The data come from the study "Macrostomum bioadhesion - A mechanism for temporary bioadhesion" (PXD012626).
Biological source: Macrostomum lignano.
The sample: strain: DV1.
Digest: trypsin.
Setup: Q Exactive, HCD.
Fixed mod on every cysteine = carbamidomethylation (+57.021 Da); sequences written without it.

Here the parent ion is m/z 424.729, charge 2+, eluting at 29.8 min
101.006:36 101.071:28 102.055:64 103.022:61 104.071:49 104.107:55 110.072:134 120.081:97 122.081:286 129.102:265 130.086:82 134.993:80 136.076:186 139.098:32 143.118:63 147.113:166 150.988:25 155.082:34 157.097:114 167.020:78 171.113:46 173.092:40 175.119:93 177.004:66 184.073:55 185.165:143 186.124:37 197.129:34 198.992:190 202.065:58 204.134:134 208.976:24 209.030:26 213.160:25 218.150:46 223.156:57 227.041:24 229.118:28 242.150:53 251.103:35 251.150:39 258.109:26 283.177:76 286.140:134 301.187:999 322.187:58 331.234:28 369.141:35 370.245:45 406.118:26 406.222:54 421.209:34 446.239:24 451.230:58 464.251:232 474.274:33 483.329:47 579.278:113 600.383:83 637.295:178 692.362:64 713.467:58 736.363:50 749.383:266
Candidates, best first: {"VGIDYPGK": "low", "VGLDYPGK": "low"}
The I/L forms fit the peaks equally well.
Observed mass: 847.443 Da
Fragment annotation, assuming the first: a2 129.102; y1-NH3 130.086; immonium Y 136.076; int. GI-CO 143.118; y1 147.113; int. PG 155.082; b2 157.097; int. GI 171.113; y2-H2O 186.124; y2 204.134; int. ID 229.118; y3-H2O 283.177; int. GID 286.140; y3 301.187; y4-H2O 446.239; y4 464.251; y5 579.278; y6 692.362; y7 749.383